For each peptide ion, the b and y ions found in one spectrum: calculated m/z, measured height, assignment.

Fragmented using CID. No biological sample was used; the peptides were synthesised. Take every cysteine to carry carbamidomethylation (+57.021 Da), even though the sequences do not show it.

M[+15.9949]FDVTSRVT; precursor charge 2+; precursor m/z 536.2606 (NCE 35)
219.134(30) y2,
231.637(40) y4++,
295.111(200) b2,
375.235(60) y3,
410.138(240) b3,
427.197(540) b7++,
462.743(780) y8++,
476.731(1000) b8++,
509.206(300) b4,
563.315(650) y5,
610.254(70) b5,
662.383(270) y6,
697.286(20) b6,
777.410(390) y7,
853.387(150) b7,
924.479(30) y8,
952.456(70) b8

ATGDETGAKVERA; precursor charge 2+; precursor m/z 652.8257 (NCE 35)
246.156(96) y2,
337.203(24) y6++,
345.140(96) b4,
365.714(36) y7++,
375.199(193) y3,
416.196(181) b9++,
465.730(36) b10++,
474.183(542) b5,
480.759(470) y9++,
530.251(96) b11++,
538.273(181) y10++,
566.783(1000) y11++,
575.231(72) b6,
602.362(410) y5,
608.302(422) b12++,
617.307(759) y12++,
632.252(193) b7,
673.399(96) y6,
703.289(48) b8,
730.421(650) y7,
831.384(807) b9,
930.453(157) b10,
960.511(181) y9,
1059.495(120) b11,
1075.538(24) y10,
1132.559(181) y11

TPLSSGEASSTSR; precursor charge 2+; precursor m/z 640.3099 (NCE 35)
199.108(50) b2,
262.151(30) y2,
312.192(220) b3,
363.199(70) y3,
399.224(150) b4,
441.202(20) y9++,
450.231(250) y4,
486.256(60) b5,
537.263(310) y5,
541.260(130) y11++,
543.277(20) b6,
589.786(630) y12++,
608.300(350) y6,
672.320(110) b7,
737.342(180) y7,
743.357(90) b8,
794.364(660) y8,
830.389(40) b9,
881.396(820) y9,
968.428(1000) y10,
1018.469(20) b11,
1081.512(280) y11

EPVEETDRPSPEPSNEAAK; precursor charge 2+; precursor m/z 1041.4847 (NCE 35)
641.823(428) y12++,
685.304(29) b6,
699.336(114) y13++,
716.357(543) y7,
732.336(57) b13++,
749.860(57) y14++,
800.331(143) b7,
814.382(229) y15++,
832.874(57) b15++,
878.903(114) y16++,
928.437(257) y17++,
932.913(371) b17++,
942.453(143) y9,
956.432(171) b8,
968.432(171) b18++,
976.963(1000) y18++,
1029.485(29) y10,
1126.537(229) y11,
1140.517(29) b10,
1237.570(57) b11,
1282.639(628) y12,
1366.612(457) b12,
1397.666(57) y13,
1463.665(57) b13,
1498.713(86) y14,
1664.740(29) b15,
1756.798(29) y16

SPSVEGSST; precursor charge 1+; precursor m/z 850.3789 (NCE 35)
272.124(46) b3,
351.151(15) y4,
371.193(169) b4,
480.194(415) y5,
500.235(754) b5,
557.257(354) b6,
579.262(277) y6,
644.289(754) b7,
666.294(231) y7,
731.321(1000) b8,
763.347(154) y8